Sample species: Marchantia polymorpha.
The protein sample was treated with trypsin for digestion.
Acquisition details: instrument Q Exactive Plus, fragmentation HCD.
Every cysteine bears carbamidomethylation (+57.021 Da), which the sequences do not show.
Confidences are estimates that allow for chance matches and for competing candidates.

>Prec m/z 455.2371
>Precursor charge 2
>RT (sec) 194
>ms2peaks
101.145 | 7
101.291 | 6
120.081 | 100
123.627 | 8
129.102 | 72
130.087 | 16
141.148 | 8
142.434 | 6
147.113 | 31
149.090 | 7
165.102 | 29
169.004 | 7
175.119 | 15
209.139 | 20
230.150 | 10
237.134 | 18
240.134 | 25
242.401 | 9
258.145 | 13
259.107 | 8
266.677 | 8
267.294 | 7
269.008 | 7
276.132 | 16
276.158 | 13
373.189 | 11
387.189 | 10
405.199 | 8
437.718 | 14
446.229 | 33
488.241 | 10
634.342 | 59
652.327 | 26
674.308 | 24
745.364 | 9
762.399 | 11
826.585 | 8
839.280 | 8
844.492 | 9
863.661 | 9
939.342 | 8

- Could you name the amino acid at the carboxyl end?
  Lysine, written K.

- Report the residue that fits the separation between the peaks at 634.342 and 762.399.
  For a gap of 128.057, the match is glutamine (Q), with residue mass 128.059.

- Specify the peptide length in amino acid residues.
  Peptide length = 7 residues.

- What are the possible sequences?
  FQTKEEK (probable)

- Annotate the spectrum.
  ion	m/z
immonium F	120.081
y1-H2O	129.102
y1-NH3	130.087
y1	147.113
internal TK	230.150
y2-H2O	258.145
b2-NH3	259.107
b2	276.132
y2	276.158
y6-NH3(2+)	373.189
y3-H2O	387.189
y3	405.199
prec-H2O(2+)	446.229
y5	634.342
y6	762.399

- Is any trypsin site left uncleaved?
  1, located after K4.

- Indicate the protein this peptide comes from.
  Ribosomal protein L3 (AXG93_461s1200, A0A176VDP4), residues 374 to 380.